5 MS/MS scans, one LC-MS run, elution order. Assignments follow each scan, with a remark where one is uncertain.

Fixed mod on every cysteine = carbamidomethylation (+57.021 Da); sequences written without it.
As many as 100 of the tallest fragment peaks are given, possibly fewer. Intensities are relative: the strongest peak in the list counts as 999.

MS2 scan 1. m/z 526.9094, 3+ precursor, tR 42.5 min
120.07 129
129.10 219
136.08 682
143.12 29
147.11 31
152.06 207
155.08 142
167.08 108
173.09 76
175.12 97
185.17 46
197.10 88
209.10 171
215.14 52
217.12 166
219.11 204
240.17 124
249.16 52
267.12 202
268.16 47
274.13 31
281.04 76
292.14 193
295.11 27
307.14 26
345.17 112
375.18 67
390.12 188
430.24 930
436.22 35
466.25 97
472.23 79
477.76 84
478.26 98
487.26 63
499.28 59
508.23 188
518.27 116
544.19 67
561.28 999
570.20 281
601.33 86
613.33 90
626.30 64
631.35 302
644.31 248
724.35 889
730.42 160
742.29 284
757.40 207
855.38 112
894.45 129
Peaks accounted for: 217.12 is y2 +PT | 430.24 is y4 +GR | 561.28 is y5 +M | 724.35 is y6 +Y | 894.45 is y8 +GI | 209.10 is b2 +AH | 390.12 is b3 +T[+79.9663] | 742.29 is b7 | 855.38 is b8 +I | 292.14 is b3-H3PO4 | 570.20 is b5-H2O | 644.31 is b7-H3PO4 | 757.40 is b8-H3PO4 | 155.08 is int(PG) | 267.12 is int(YM-CO) | 268.16 is int(PGI) | 295.11 is int(YM) | 345.17 is int(MGR) | 508.23 is int(YMGR) | 136.08 is immonium Y
Top hit: AHT[+79.9663]PTPGIYMGRPT (prob. 0.98)
Intensity explained: 67%
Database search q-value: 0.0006
From protein: Transformer-2 protein homolog alpha (TRA2A, Q13595)
Protein positions: 200-213
Peptide ends: one end was not made by the enzyme

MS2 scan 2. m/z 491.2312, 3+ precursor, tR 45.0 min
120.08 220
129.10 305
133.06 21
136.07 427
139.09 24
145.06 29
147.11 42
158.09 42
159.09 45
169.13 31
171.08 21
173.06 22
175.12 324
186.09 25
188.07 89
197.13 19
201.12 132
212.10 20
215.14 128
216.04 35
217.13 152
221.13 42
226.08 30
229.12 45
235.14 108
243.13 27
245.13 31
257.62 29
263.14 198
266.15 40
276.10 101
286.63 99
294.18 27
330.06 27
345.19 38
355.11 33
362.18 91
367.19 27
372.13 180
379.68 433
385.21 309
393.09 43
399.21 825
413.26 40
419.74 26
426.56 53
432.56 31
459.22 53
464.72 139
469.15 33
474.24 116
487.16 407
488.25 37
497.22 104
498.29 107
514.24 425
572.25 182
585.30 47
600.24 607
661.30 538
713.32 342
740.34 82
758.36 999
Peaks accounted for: 175.12 is y1 +R | 399.21 is y3 +HS | 514.24 is y4 +D | 257.62 is y4++ | 661.30 is y5 +F | 758.36 is y6 +P | 379.68 is y6++ | 372.13 is b2 +Y[+79.9663]K | 487.16 is b3 +D | 600.24 is b4 +I | 713.32 is b5 +L | 158.09 is y1-NH3 | 245.13 is y2-NH3 | 740.34 is y6-H2O | 355.11 is b2-NH3 | 469.15 is b3-H2O | 216.04 is a1 | 572.25 is a4 | 201.12 is int(DI-CO) | 229.12 is int(DI) | 497.22 is int(PFDH) | 120.08 is immonium F
Top hit: Y[+79.9663]KDILPFDHSR via the M+1 peak (prob. 0.99)
Intensity explained: 65%
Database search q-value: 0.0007
From protein: Tyrosine-protein phosphatase non-receptor type 12 (PTPN12, Q05209)
Protein positions: 64-74

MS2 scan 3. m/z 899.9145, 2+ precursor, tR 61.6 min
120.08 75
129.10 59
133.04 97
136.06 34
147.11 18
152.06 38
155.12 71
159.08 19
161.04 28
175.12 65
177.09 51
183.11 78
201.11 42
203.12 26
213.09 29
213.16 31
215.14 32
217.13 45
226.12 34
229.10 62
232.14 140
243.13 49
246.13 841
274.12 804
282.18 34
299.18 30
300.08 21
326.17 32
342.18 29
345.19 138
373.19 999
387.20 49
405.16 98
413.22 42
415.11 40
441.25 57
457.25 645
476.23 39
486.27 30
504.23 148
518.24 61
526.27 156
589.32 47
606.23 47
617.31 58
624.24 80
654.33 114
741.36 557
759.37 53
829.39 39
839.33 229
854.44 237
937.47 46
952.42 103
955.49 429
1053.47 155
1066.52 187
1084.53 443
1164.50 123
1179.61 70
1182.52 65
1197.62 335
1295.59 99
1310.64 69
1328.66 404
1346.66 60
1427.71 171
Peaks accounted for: 175.12 is y1 +R | 232.14 is y2 +G | 457.25 is y4 +PQ | 624.24 is y5 +S[+79.9663] | 839.33 is y7 +SQ | 952.42 is y8 +L | 1053.47 is y9 +T | 1182.52 is y10 +E | 1295.59 is y11 +L | 274.12 is b2 +CL | 373.19 is b3 +V | 504.23 is b4 +M | 617.31 is b5 +L | 526.27 is y5-H3PO4 | 606.23 is y5-H2O | 654.33 is y6-H3PO4 | 741.36 is y7-H3PO4 | 854.44 is y8-H3PO4 | 955.49 is y9-H3PO4 | 1084.53 is y10-H3PO4 | 1164.50 is y10-H2O | 1197.62 is y11-H3PO4 | 1328.66 is y12-H3PO4 | 829.39 is b7-H2O | 133.04 is a1 | 246.13 is a2 | 345.19 is a3 | 476.23 is a4 | 589.32 is a5 | 213.16 is int(LV) | 215.14 is int(TL) | 226.12 is int(PQ) | 243.13 is int(LE)
Top hit: CLVMLETLSQS[+79.9663]PQGR (prob. 0.99)
Intensity explained: 81%
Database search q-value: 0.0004
From protein: Poly(rC)-binding protein 1 (PCBP1, Q15365)
Protein positions: 163-177
Peptide ends: one end was not made by the enzyme

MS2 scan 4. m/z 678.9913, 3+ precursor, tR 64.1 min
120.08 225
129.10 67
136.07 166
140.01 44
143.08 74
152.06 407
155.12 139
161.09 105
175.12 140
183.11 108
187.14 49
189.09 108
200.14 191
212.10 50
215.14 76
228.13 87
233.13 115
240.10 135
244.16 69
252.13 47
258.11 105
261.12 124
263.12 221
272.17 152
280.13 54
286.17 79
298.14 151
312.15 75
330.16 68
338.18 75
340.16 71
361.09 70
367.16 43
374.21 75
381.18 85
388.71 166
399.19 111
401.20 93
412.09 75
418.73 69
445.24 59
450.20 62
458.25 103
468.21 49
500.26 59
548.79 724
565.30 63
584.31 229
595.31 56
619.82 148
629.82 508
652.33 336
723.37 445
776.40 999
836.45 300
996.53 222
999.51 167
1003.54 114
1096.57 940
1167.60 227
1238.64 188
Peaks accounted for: 175.12 is y1 +R | 338.18 is y2 +Y | 776.40 is y6 | 388.71 is y6++ | 445.24 is y7++ +L | 1003.54 is y8 +N | 228.13 is b2 +NL | 200.14 is a2 | 340.16 is int(PNQ) | 120.08 is immonium F
Top hit: NLEGY[+79.9663]VGFANLPNQVYR via the M+1 peak (prob. 0.80); else another sequence or form (prob. 0.20)

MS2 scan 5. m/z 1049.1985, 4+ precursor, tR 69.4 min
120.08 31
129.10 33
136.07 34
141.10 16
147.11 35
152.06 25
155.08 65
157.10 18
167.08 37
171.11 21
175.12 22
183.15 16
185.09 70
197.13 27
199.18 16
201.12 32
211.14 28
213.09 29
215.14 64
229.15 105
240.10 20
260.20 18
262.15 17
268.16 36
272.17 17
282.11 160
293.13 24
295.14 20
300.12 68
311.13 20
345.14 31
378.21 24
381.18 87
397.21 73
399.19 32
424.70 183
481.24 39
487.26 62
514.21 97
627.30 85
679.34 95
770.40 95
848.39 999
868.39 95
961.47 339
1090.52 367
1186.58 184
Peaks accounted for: 175.12 is y1 +R | 262.15 is y2 +S | 848.39 is y7 | 424.70 is y7++ | 961.47 is y8 +L | 481.24 is y8++ | 1090.52 is y9 +E | 679.34 is y12++ +PGL | 213.09 is b2 +DP | 300.12 is b3 +S | 399.19 is b4 +V | 514.21 is b5 +D | 627.30 is b6 +I | 1186.58 is y10-NH3 | 282.11 is b3-H2O | 381.18 is b4-H2O | 185.09 is a2 | 155.08 is int(PG) | 171.11 is int(GL) | 183.15 is int(LP-CO) | 197.13 is int(IT-H2O) | 201.12 is int(LS) | 211.14 is int(LP) | 215.14 is int(IT) | 268.16 is int(PGL) | 397.21 is int(PGLE) | 120.08 is immonium F
Top hit: DPSVDITQDLVDESEEERFDDM[+15.9949]SS[+79.9663]PGLELPSCELSR via the M+1 peak (prob. 0.55); else DPSVDITQDLVDES[+79.9663]EEERFDDM[+15.9949]SSPGLELPSCELSR via the M+1 peak (prob. 0.15); else DPSVDITQDLVDESEEERFDDM[+15.9949]S[+79.9663]SPGLELPSCELSR via the M+1 peak (prob. 0.10); else DPSVDIT[+79.9663]QDLVDESEEERFDDM[+15.9949]SSPGLELPSCELSR via the M+1 peak (prob. 0.05)
Same sequence; the site is what is uncertain.
From protein: Serine/threonine-protein phosphatase 4 regulatory subunit 3A (PPP4R3A, Q6IN85)
Protein positions: 104-139

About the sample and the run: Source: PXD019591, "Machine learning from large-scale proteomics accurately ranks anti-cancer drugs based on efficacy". The analysed material came from Homo sapiens. The proteins were cleaved with trypsin. Acquired on Q Exactive Plus.